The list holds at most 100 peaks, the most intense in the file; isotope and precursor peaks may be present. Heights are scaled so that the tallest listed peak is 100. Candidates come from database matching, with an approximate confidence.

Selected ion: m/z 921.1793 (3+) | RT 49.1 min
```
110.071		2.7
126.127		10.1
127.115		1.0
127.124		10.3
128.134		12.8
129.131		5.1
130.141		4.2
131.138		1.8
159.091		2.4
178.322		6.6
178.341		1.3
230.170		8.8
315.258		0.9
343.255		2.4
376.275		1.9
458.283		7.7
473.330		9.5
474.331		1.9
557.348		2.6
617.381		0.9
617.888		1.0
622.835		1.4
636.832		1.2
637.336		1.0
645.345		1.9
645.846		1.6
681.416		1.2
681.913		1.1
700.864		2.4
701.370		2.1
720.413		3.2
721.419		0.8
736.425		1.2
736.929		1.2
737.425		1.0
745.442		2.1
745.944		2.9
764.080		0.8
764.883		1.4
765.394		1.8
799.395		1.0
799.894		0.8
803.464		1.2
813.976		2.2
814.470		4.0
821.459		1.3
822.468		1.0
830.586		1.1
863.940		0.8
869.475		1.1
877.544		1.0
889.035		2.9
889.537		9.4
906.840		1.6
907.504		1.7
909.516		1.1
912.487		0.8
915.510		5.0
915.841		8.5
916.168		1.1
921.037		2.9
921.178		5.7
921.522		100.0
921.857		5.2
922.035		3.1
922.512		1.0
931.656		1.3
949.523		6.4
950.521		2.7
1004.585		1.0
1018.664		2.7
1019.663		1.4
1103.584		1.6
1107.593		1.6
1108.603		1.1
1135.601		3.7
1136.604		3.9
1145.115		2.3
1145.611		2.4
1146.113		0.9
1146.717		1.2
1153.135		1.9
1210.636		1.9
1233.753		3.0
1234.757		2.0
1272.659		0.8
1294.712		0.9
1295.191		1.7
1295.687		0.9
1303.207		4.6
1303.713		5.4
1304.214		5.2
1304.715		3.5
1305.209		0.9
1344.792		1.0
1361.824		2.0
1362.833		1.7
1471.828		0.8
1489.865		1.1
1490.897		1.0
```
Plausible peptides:
1. (tmt)-LDVYTQWHQQSQSTK(tmt)PK(tmt) | 99%
Elemental formula: C116[13C]12H200N29[15N]3O35 | Precursor error: -0.2 ppm | Matched intensity: 76% | Cleavages seen: 15 of 16 | Organism: Homo sapiens
Ion assignments:
m/z 110.071: imm(H)
m/z 126.127: tag reporter
m/z 127.124: tag reporter
m/z 128.134: tag reporter
m/z 129.131: tag reporter
m/z 130.141: tag reporter
m/z 131.138: tag reporter
m/z 159.091: imm(W)
m/z 230.170: tag ion
m/z 315.258: a1
m/z 343.255: b1
m/z 376.275: y1
m/z 458.283: b2
m/z 473.330: y2
m/z 474.331: y2 isotope
m/z 557.348: b3
m/z 617.381: y7++
m/z 617.888: y7++ isotope
m/z 636.832: b8++
m/z 637.336: b8++ isotope
m/z 681.416: y8++
m/z 681.913: y8++ isotope
m/z 700.864: b9++
m/z 701.370: b9++ isotope
m/z 720.413: b4
m/z 721.419: b4 isotope
m/z 736.425: y9-H2O++
m/z 736.929: y9-H2O++ isotope
m/z 737.425: y9-H2O++ 2nd isotope
m/z 745.442: y9++
m/z 745.944: y9++ isotope
m/z 764.883: b10++
m/z 799.395: b11-H2O++
m/z 799.894: b11-H2O++ isotope
m/z 803.464: b5-H2O
m/z 813.976: y10++
m/z 821.459: b5
m/z 822.468: b5 isotope
m/z 830.586: y3
m/z 863.940: b12-NH3++
m/z 915.510: precursor-NH3+++
m/z 915.841: precursor-NH3+++ isotope
m/z 916.168: precursor-NH3+++ 2nd isotope
m/z 921.178: precursor+++
m/z 921.522: a6
m/z 949.523: b6
m/z 950.521: b6 isotope
m/z 1018.664: y5
m/z 1019.663: y5 isotope
m/z 1135.601: b7
m/z 1136.604: b15-NH3++
m/z 1145.115: b15++
m/z 1145.611: b15++ isotope
m/z 1146.113: b15++ 2nd isotope
m/z 1146.717: y6
m/z 1233.753: y7
m/z 1234.757: y7 isotope
m/z 1272.659: b8
m/z 1344.792: y8-NH3
m/z 1361.824: y8
m/z 1362.833: y8 isotope
m/z 1489.865: y9

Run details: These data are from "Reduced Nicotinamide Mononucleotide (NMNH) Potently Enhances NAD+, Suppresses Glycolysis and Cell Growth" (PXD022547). The sample was prepared from Homo sapiens. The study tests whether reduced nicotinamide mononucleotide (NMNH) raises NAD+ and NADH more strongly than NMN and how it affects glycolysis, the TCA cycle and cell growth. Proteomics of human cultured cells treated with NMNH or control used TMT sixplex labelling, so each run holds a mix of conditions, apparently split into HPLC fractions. Sample details: material: cultured cells. The proteins had been digested by trypsin. Run on Orbitrap Fusion Lumos, fragmented with HCD.